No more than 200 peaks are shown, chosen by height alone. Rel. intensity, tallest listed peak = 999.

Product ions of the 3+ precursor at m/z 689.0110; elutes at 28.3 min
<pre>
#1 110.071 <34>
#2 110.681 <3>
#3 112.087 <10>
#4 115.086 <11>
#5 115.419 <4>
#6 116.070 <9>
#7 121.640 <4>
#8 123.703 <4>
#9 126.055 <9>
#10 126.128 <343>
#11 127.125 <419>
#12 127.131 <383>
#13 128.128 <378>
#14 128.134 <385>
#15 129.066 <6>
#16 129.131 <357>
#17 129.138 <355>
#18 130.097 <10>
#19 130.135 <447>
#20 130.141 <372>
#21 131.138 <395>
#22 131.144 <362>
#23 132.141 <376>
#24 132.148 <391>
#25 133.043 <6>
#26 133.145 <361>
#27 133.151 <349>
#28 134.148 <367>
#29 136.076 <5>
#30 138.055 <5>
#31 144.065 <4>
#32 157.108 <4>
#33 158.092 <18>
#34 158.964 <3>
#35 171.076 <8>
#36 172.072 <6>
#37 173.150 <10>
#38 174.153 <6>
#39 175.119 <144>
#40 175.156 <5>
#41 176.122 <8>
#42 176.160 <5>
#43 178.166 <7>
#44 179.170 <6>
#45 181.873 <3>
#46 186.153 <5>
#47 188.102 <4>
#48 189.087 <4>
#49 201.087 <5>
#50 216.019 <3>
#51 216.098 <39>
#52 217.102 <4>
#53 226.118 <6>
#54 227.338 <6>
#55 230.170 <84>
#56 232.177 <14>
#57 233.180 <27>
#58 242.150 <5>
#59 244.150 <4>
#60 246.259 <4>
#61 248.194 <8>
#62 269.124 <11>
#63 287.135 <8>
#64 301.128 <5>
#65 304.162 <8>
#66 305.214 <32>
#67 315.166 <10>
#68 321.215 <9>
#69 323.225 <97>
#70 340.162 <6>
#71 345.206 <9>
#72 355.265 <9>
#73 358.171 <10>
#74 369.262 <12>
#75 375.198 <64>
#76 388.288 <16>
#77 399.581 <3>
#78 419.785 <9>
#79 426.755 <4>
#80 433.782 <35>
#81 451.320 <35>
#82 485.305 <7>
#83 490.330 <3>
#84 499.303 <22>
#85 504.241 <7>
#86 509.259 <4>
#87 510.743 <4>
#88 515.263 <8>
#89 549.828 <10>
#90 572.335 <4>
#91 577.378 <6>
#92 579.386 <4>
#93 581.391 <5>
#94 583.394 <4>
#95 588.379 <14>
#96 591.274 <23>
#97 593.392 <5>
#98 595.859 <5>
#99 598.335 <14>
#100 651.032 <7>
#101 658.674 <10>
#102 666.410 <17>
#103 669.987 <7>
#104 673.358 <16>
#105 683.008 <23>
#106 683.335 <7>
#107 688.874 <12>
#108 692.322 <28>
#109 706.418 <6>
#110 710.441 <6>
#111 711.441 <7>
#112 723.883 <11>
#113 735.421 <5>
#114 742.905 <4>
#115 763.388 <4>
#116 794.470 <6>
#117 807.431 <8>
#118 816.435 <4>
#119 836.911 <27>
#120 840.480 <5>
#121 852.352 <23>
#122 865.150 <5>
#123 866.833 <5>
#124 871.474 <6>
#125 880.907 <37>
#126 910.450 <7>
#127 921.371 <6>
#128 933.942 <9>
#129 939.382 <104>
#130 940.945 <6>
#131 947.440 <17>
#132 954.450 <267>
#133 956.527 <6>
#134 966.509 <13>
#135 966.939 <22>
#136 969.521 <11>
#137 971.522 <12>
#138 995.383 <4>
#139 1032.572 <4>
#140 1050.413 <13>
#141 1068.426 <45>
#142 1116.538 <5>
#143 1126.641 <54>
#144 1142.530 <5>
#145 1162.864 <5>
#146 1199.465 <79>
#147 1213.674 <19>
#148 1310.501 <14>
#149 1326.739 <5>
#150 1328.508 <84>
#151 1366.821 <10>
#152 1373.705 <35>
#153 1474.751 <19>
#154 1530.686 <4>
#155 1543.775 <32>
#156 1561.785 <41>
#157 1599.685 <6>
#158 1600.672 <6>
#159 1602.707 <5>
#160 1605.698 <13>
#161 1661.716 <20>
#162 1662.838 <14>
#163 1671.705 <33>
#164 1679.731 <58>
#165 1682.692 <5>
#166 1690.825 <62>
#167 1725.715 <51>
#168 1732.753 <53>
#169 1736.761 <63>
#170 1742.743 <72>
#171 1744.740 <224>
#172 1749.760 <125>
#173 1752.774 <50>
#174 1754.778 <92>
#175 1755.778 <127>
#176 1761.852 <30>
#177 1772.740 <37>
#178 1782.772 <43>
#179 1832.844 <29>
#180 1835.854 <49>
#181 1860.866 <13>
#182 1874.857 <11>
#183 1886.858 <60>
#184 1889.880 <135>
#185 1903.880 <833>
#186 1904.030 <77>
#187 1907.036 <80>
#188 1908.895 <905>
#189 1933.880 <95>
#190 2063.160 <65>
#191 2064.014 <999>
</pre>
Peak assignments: reporter ion at 130.135, reporter ion at 127.125, reporter ion at 131.138, reporter ion at 132.148, reporter ion at 128.134, reporter ion at 127.131, reporter ion at 128.128, reporter ion at 132.141, reporter ion at 130.141, reporter ion at 134.148, reporter ion at 131.144, reporter ion at 133.145, reporter ion at 129.131, reporter ion at 129.138, reporter ion at 133.151, reporter ion at 126.128, y1 at 175.119, y8 at 939.382, y11 at 1328.508, y10 at 1199.465, y3 at 375.198, b9 at 1690.825, b4 at 1126.641, y9 at 1068.426, b8 at 1561.785, b2 2+ at 433.782, b6 at 1373.705, whole tag at 305.214, b8-H2O at 1543.775, b10 at 1761.852, y6 at 692.322, b9-H2O 2+ at 836.911, y5 at 591.274, precursor-H2O 3+ at 683.008, y7 at 852.352, b3 2+ at 499.303, b7 at 1474.751, b5 at 1213.674, y1-NH3 at 158.092, a9 at 1662.838, b5-H2O 2+ at 598.335, y11-H2O at 1310.501, y9-H2O at 1050.413, b1 2+ at 369.262, y3-NH3 at 358.171, Imm-R-NH3 at 112.087, y1 isotope at 176.122, y2-NH3 at 287.135, y2 at 304.162, y4 at 504.241, y8-H2O at 921.371, Imm-C(cam) at 133.043, y1-H2O at 157.108, y3 2+ at 188.102
Putative peptide: (tmtpro)-K(tmtpro)EMESC(cam)TSEAER
Assignment confidence: 0.99
Elemental formula: C71[13C]14H143N19[15N]4O31S2
Intensity explained: 56%
Protein match: Proline dehydrogenase (Prodh, F1MAR6)
Organism: Rattus norvegicus

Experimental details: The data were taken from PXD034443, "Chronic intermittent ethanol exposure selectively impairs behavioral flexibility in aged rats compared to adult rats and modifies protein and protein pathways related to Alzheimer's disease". This one is from Rattus norvegicus. Experimental condition: material: hippocampus; time: young adult (8 weeks old at start); tmt mix: ethanol gavage and water gavage rats; fraction: 19. The proteins were cleaved with trypsin. Run on Q Exactive HF.